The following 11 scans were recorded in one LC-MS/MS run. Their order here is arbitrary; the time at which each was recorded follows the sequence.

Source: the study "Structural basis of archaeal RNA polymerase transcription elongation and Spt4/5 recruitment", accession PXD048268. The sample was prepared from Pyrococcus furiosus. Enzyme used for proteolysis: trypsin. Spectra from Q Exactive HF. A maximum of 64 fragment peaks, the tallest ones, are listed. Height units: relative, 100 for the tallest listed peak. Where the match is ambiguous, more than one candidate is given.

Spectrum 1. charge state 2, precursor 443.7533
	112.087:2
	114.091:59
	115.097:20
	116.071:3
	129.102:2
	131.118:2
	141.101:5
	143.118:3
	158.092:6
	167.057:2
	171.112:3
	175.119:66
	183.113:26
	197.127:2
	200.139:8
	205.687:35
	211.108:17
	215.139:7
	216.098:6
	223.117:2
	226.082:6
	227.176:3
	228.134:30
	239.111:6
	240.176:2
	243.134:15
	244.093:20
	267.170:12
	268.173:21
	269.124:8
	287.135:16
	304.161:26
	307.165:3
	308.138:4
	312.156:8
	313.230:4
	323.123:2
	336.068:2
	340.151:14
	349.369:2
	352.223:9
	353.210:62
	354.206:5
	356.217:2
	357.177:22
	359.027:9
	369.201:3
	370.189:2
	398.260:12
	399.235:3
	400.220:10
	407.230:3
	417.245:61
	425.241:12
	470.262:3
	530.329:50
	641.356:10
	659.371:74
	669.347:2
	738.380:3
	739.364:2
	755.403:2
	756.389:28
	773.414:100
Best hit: INELIER (confidence 99%)
Peak annotations: 773.41 y6, 659.37 y5, 175.12 y1, 417.25 y3, 530.33 y4, 228.13 b2, 756.39 y6-NH3, 304.16 y2, 357.18 b3, 244.09 internal NE, 211.11 b2-NH3, 287.14 y2-NH3, 243.13 internal EL, 340.15 b3-NH3, 400.22 y3-NH3, 641.36 y5-H2O, 200.14 a2, 215.14 internal EL-CO, 158.09 y1-NH3, 226.08 internal NE-H2O, 216.10 internal NE-CO, 227.18 internal LI, 470.26 b4, 399.24 y3-H2O, 356.22 internal ELI, 755.40 y6-H2O, 112.09 immonium R-NH3
Elution time: 22.8 minutes

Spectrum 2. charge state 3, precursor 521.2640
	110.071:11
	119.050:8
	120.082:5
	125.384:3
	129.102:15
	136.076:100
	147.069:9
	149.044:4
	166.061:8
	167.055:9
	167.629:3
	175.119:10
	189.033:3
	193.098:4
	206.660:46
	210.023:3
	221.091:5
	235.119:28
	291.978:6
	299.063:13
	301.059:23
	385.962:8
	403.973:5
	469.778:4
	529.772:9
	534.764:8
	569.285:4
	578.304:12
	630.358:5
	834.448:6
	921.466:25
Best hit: YGSVPHSGFGLGVER (confidence 99%)
Peak annotations: 136.08 immonium Y, 235.12 internal PH, 578.30 y11++, 110.07 immonium H, 175.12 y1, 529.77 y10++, 834.45 y8, 120.08 immonium F, 221.09 b2, 630.36 y6, 193.10 a2
Elution time: 29.2 minutes

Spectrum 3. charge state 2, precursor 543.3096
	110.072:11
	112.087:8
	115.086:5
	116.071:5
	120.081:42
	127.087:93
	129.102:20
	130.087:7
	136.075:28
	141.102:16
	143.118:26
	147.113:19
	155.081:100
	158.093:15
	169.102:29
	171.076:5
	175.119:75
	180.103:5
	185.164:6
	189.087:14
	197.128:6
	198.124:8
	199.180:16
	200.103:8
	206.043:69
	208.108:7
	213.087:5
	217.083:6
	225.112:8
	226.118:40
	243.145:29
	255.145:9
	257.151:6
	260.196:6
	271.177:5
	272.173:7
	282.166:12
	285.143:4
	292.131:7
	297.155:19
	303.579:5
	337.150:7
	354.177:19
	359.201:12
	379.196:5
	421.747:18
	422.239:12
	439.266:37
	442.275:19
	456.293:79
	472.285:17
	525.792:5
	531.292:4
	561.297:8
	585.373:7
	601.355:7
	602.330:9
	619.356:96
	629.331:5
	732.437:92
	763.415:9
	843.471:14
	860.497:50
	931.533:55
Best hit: GPAQIYPAIR (confidence 99%)
Peak annotations: 155.08 b2, 619.36 y5, 127.09 a2, 732.44 y6, 456.29 y4, 175.12 y1, 931.53 y8, 860.50 y7, 226.12 b3, 439.27 y4-NH3, 136.08 immonium Y, 297.16 internal PAQ, 354.18 b4, 158.09 y1-NH3, 843.47 y7-NH3, 422.24 y7-NH3++, 602.33 y5-NH3, 112.09 immonium R-NH3, 200.10 internal AQ, 198.12 a3, 208.11 b3-H2O, 337.15 b4-NH3, 271.18 y2-NH3
Elution time: 29.3 minutes

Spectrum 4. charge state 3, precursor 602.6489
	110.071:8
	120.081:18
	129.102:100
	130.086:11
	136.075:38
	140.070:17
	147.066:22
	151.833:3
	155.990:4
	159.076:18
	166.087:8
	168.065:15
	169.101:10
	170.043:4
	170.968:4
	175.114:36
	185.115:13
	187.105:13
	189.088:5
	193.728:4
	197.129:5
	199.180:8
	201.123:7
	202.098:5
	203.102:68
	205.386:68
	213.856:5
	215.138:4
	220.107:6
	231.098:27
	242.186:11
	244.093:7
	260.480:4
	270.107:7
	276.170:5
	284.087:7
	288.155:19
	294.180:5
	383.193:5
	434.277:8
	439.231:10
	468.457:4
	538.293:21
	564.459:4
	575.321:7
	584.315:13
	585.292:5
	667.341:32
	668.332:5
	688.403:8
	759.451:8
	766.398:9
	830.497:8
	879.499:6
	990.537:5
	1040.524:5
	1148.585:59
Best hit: TEGEIKPGDIVEVYTR (confidence 99%)
Peak annotations: 203.10 a2, 1148.59 y10, 136.08 immonium Y, 667.34 y5, 231.10 b2, 538.29 y4, 439.23 y3, 766.40 y6, 270.11 b3-H2O, 879.50 y7, 276.17 y2, 383.19 internal PGDI, 1040.52 b10
Elution time: 34.2 minutes

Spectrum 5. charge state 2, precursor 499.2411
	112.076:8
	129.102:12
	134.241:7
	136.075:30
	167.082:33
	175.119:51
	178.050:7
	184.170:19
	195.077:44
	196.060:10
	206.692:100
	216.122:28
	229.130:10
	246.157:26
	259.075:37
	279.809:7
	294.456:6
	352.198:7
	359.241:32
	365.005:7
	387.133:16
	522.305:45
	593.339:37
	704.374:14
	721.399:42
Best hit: EM[+15.9949]QAYLAR (confidence 99%)
Peak annotations: 175.12 y1, 522.31 y4, 721.40 y6, 593.34 y5, 259.08 b2-H2O, 359.24 y3, 136.08 immonium Y, 246.16 y2, 387.13 b3-H2O, 704.37 y6-NH3, 229.13 y2-NH3
Elution time: 18.3 minutes

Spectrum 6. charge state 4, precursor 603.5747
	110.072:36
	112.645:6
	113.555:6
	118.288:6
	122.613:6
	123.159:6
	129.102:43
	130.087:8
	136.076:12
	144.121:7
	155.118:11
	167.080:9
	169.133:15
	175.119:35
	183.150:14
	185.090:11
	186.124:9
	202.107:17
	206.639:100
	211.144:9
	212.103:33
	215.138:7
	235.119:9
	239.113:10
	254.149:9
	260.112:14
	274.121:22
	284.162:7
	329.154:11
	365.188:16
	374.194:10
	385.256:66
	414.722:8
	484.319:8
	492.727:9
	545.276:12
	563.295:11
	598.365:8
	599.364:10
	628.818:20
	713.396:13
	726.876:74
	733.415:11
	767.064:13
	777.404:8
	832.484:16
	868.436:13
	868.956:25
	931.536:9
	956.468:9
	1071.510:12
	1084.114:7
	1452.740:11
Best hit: LPNITHPSVPVGKDENDNVPIR (confidence 99%)
Peak annotations: 726.88 y13++, 385.26 y3, 110.07 immonium H, 175.12 y1, 628.82 y11++, 183.15 a2, 868.44 y16++, 713.40 y6, 1071.51 y9, 1452.74 y13, 563.30 internal PNITH, 254.15 internal PVG, 211.14 b2, 956.47 y8, 598.37 y5, 484.32 y4, 284.16 internal PSV
Elution time: 30.8 minutes

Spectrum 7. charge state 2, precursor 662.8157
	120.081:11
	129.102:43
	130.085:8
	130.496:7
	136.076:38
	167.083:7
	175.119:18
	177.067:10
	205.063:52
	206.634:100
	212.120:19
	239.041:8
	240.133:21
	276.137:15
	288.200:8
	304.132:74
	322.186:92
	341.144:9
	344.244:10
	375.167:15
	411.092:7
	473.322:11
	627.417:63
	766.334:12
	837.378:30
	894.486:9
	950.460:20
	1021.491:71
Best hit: M[+15.9949]GVALAEEADFR (confidence 99%)
Peak annotations: 322.19 y2, 304.13 b3, 1021.49 y9, 205.06 b2, 837.38 y7, 240.13 b3-CH4SO, 950.46 y8, 175.12 y1, 375.17 b4, 276.14 a3, 766.33 y6, 120.08 immonium F, 177.07 a2
Elution time: 31.3 minutes

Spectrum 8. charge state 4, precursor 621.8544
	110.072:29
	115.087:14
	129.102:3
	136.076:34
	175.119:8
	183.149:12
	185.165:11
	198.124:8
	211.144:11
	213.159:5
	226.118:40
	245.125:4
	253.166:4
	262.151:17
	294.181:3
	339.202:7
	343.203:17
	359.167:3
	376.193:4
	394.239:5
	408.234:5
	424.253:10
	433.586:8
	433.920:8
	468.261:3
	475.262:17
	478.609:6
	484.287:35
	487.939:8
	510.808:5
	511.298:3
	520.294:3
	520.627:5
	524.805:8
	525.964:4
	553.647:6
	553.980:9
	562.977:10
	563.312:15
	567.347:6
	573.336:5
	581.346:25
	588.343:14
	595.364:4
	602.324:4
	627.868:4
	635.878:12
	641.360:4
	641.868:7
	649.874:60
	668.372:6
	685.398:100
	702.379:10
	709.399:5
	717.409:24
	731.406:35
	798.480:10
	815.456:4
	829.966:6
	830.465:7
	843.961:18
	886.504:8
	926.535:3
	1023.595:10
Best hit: IRVDTRGHLLHYPQIPLVNSR (confidence 99%)
Peak annotations: 685.40 y6, 649.87 b11++, 226.12 internal PQ, 731.41 b12++, 484.29 b4, 136.08 immonium Y, 110.07 immonium H, 581.35 b10++, 843.96 b14++, 343.20 y6++, 262.15 y2, 475.26 y4, 563.31 b14+++ isotope, 588.34 y5, 183.15 internal IP-CO, 185.17 internal LV-CO, 211.14 internal IP, 798.48 y7, 424.25 internal PLVN, 562.98 b14+++, 1023.60 y9, 198.12 internal PQ-CO, 524.81 b9++, 175.12 y1, 433.92 b11+++ isotope, 433.59 b11+++, 487.94 b12+++, 339.20 internal PQI, 668.37 y6-NH3, 213.16 internal LV, 520.63 b13+++ isotope, 253.17 b2-NH3, 641.36 b11-NH3++, 376.19 y3, 245.13 y2-NH3, 520.29 b13+++, 468.26 b8++, 926.54 y8, 359.17 y3-NH3
Elution time: 34.1 minutes

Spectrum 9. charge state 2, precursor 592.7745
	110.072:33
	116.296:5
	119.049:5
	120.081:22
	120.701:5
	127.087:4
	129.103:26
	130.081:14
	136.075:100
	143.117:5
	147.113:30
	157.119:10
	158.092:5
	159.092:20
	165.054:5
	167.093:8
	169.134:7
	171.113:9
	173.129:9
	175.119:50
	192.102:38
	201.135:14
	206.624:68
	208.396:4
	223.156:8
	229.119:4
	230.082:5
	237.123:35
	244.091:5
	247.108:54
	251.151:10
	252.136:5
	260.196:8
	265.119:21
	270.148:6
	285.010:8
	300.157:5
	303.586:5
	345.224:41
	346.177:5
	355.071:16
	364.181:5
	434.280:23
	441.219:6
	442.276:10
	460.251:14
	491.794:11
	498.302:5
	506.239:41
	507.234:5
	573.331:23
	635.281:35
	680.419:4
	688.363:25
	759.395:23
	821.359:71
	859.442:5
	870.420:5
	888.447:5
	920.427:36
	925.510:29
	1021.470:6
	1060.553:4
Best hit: YTVWEAMER (confidence 99%)
Peak annotations: 136.08 immonium Y, 821.36 y6, 247.11 b2-H2O, 175.12 y1, 506.24 y4, 920.43 y7, 635.28 y5, 237.12 a2, 265.12 b2, 159.09 immonium W, 1021.47 y8, 346.18 b3-H2O, 158.09 y1-NH3
Elution time: 35.5 minutes

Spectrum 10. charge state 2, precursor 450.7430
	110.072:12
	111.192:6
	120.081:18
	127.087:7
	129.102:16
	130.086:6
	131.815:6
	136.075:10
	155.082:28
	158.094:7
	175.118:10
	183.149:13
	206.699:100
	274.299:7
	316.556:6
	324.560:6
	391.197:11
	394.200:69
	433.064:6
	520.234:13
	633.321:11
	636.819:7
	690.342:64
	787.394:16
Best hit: IPGLESER (confidence 99%)
Peak annotations: 394.20 y7++, 690.34 y6, 155.08 internal PG, 787.39 y7, 520.23 y4, 183.15 a2, 391.20 y3, 633.32 y5, 175.12 y1, 127.09 internal PG-CO, 158.09 y1-NH3
Elution time: 22.9 minutes

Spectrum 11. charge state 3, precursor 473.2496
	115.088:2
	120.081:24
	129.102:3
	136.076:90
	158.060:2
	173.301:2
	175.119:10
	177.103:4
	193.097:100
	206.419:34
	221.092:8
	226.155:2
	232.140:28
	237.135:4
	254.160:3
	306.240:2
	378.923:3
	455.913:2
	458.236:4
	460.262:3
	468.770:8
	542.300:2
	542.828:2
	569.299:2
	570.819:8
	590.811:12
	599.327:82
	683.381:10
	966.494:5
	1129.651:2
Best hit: GYGGFPRPKPEGR (confidence 99%)
Peak annotations: 193.10 a2, 136.08 immonium Y, 599.33 y11++, 232.14 y2, 120.08 immonium F, 590.81 y11-NH3++, 175.12 y1, 683.38 y6, 468.77 y8++, 570.82 y10++, 221.09 b2, 458.24 y4, 460.26 y8-NH3++, 254.16 internal PR, 542.30 y9++, 226.16 internal PK, 569.30 y5-NH3
Elution time: 19.8 minutes